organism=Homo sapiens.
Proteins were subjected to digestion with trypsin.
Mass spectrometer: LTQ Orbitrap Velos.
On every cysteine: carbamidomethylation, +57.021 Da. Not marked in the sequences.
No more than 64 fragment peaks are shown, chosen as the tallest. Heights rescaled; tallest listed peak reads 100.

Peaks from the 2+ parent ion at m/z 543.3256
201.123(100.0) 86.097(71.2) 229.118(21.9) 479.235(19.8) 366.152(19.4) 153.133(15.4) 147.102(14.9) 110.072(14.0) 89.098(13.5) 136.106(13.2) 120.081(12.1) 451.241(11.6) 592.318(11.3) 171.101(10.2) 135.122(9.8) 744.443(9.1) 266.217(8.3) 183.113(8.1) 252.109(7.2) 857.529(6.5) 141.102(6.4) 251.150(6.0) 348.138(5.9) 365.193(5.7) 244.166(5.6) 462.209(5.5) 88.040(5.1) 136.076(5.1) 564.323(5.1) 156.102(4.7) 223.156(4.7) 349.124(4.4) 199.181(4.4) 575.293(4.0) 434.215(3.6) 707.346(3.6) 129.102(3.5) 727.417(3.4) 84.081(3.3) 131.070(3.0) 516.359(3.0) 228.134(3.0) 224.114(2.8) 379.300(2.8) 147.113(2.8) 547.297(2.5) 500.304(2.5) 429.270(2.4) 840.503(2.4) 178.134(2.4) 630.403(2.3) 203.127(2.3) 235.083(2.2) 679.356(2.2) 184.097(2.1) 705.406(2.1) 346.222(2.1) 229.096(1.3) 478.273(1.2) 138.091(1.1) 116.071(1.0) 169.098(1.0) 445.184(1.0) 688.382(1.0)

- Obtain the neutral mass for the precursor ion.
  That works out to 1084.637 Da: (m/z − 1.00728) × 2.

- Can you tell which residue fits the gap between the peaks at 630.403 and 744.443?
  Spacing 114.040 -> asparagine (N), residue mass 114.043.

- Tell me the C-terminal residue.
  Lysine, i.e. K.

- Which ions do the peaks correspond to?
  immonium L/I at 86.097; a1 at 88.040; immonium H at 110.072; y1-H2O at 135.122; y1-NH3 at 136.106; y1 at 153.133; a2 at 201.123; int. HI-CO at 223.156; int. NH-CO at 224.114; int. LN at 228.134; b2 at 229.118; int. HI at 251.150; int. NH at 252.109; y2 at 266.217; int. NHI at 365.193; int. NNH at 366.152; y3 at 379.300; y7++ at 429.270; int. NHIL at 478.273; int. LNNH at 479.235; y4 at 516.359; y5 at 630.403; a6 at 679.356; b6 at 707.346; y6-NH3 at 727.417; y6 at 744.443; y7-NH3 at 840.503; y7 at 857.529

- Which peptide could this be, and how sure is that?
  1. DLLNNHILK[+6.0201]	99%

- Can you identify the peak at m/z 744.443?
  You are looking at y6 at m/z 744.443, which corresponds to the last 6 residues (NNHILK), charge 1+.

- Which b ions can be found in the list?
  b2 and b6.

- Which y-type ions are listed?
  y1, y2, y3, y4, y5, y6 and y7.

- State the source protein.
  Transforming growth factor-beta-induced protein ig-h3 (TGFBI, Q15582), residues 305 to 313.